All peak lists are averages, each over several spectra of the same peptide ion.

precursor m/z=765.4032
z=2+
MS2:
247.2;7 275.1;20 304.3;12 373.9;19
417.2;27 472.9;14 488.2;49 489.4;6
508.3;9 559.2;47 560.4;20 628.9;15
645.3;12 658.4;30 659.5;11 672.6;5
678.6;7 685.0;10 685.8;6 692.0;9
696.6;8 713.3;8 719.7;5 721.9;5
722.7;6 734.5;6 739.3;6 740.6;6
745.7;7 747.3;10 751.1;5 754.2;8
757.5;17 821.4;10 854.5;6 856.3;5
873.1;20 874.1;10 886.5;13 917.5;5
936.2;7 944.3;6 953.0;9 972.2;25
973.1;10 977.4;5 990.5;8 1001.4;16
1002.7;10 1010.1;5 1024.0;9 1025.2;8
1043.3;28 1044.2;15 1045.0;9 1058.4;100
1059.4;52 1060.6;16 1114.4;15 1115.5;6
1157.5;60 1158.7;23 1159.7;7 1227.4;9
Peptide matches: {"C[+57.0215]LVVGDEVVAAIER": "almost certain"}
Formula: C65H112N18O22S
Bonds covered: 11 of 13
Species: Escherichia coli
Explained peaks: 304.3: y2 | 417.2: y3 | 488.2: y4 | 489.4: y4 isotope | 559.2: y5 | 628.9: y12++ | 658.4: y6 | 659.5: y6 isotope | 739.3: y7-H2O | 757.5: y7 | 854.5: b8-H2O | 886.5: y8 | 1001.4: y9 | 1058.4: y10 | 1059.4: y10 isotope | 1157.5: y11 | 1158.7: y11 isotope

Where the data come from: Material from Escherichia coli was analysed. The peptide ions were fragmented by CID. Low-resolution MS/MS; allow 0.5 m/z on fragment masses.